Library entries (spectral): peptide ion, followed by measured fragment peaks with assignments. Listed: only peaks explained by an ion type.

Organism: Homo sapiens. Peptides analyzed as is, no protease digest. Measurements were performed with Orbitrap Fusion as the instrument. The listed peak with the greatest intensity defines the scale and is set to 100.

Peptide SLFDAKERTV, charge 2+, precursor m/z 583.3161
<peaks>
  120.08 / 3 "imm(F)"
  173.13 / 7 "a2"
  201.12 / 2 "b2"
  504.28 / 2 "y4"
  632.37 / 3 "y5"
  703.41 / 7 "y6"
  818.44 / 8 "y7"
  965.51 / 13 "y8"
  1165.62 / 100 "precursor"
</peaks>
ID confidence: high, 99%